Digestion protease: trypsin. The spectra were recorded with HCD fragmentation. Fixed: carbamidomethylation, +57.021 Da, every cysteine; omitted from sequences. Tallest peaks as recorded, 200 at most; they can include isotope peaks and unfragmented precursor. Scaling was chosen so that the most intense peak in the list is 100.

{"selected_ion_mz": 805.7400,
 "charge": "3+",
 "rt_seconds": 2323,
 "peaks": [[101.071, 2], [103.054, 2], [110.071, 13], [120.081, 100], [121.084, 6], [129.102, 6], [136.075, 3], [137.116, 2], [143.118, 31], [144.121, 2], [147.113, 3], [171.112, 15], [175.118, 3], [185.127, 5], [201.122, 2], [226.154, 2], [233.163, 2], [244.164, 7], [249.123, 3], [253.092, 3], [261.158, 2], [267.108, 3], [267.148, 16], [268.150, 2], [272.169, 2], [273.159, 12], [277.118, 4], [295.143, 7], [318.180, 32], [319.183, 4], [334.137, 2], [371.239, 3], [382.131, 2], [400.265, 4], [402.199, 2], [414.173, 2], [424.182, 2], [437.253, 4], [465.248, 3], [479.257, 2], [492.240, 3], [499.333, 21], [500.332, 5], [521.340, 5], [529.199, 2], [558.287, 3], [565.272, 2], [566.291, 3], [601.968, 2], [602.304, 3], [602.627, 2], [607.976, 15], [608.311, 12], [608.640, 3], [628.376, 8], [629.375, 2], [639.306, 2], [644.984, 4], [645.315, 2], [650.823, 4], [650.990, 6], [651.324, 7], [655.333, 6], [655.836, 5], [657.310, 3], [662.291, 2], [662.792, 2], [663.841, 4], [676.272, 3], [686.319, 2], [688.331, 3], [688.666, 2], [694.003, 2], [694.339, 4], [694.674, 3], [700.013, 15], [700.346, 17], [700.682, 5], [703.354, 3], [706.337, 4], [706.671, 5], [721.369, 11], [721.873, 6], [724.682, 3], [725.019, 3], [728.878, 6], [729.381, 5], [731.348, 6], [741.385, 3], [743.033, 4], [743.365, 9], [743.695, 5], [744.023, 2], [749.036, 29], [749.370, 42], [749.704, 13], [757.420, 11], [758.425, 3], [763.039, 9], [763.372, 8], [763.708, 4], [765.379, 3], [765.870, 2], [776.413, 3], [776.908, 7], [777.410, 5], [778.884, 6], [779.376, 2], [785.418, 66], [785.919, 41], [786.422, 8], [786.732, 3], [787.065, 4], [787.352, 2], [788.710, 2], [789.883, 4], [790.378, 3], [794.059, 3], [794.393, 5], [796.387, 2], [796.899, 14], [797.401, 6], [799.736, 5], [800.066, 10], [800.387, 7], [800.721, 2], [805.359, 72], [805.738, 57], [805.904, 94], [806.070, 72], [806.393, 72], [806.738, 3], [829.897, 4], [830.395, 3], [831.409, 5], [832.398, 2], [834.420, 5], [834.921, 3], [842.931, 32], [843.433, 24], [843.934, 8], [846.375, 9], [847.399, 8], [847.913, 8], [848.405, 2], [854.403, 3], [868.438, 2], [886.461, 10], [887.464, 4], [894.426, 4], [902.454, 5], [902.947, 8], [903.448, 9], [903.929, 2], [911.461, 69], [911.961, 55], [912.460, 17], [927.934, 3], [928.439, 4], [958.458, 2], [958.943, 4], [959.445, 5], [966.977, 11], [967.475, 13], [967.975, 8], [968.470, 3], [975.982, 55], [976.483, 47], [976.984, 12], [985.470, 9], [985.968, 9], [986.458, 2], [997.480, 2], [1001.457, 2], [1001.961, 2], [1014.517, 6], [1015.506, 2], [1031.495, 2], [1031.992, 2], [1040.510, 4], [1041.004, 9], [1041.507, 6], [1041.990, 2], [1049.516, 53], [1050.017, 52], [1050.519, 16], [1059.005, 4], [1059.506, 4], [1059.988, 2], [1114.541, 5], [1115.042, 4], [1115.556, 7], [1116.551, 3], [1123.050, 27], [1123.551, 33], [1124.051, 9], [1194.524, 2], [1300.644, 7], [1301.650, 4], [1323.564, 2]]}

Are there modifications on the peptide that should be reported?
None to report.

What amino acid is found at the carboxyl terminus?
It is lysine (K).

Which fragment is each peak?
147.11 y1; 244.16 y2; 400.27 y3; 499.33 y4; 628.38 y5; 757.42 y6; 886.46 y7; 1014.52 y8; 728.88 y12^2+; 785.42 y13^2+; 842.93 y14^2+; 911.46 y15^2+; 975.98 y16^2+; 1049.52 y17^2+; 700.01 y17^3+; 1123.05 y18^2+; 749.04 y18^3+; 786.73 y19^3+; 171.11 b2; 318.18 b3; 465.25 b4; 731.35 b6; 846.38 b7; 1115.56 b9; 558.29 b9^2+; 1300.64 b11; 650.82 b11^2+; 765.38 b13^2+; 829.90 b14^2+; 894.43 b15^2+; 958.94 b16^2+; 129.10 y1-H2O; 226.15 y2-H2O; 776.41 y13-H2O^2+; 776.91 y13-NH3^2+; 834.42 y14-NH3^2+; 902.45 y15-H2O^2+; 902.95 y15-NH3^2+; 966.98 y16-H2O^2+; 1040.51 y17-H2O^2+; 1041.00 y17-NH3^2+; 1114.54 y18-NH3^2+; 143.12 a2; 437.25 a4; 703.35 a6; 799.74 prec-H2O^3+; 800.07 prec-NH3^3+; 805.74 prec^3+; 233.16 internal-LF-CO; 249.12 internal-FE-CO; 253.09 internal-HD; 261.16 internal-LF; 267.11 internal-EH; 267.15 internal-FF-CO; 277.12 internal-FE; 295.14 internal-FF; 382.13 internal-EHD; 414.17 internal-FEH; 424.18 internal-FFE; 529.20 internal-FEHD; 101.07 immonium Q; 110.07 immonium H; 120.08 immonium F; 121.08 immonium F 13C; 144.12 a2 13C; 268.15 internal-FF-CO 13C; 319.18 b3 13C; 500.33 y4 13C; 629.38 y5 13C; 700.35 y17^3+ 13C; 700.68 y17^3+ 13C2; 729.38 y12^2+ 13C; 749.37 y18^3+ 13C; 749.70 y18^3+ 13C2; 758.43 y6 13C; 777.41 y13-NH3^2+ 13C; 785.92 y13^2+ 13C; 786.42 y13^2+ 13C2; 787.07 y19^3+ 13C; 806.07 prec^3+ 13C; 830.40 b14^2+ 13C; 834.92 y14-NH3^2+ 13C; 843.43 y14^2+ 13C; 843.93 y14^2+ 13C2; 887.46 y7 13C; 903.45 y15-NH3^2+ 13C; 911.96 y15^2+ 13C; 912.46 y15^2+ 13C2; 959.45 b16^2+ 13C; 967.48 y16-H2O^2+ 13C; 967.98 y16-H2O^2+ 13C2; 968.47 y16-H2O^2+ 13C3; 976.48 y16^2+ 13C; 976.98 y16^2+ 13C2; 1041.51 y17-NH3^2+ 13C; 1050.02 y17^2+ 13C; 1050.52 y17^2+ 13C2; 1115.04 y18-NH3^2+ 13C; 1116.55 b9 13C; 1123.55 y18^2+ 13C; 1124.05 y18^2+ 13C2; 1301.65 b11 13C

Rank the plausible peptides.
GLFFEHDLRGQTQEEEVRPK, very strong, 99%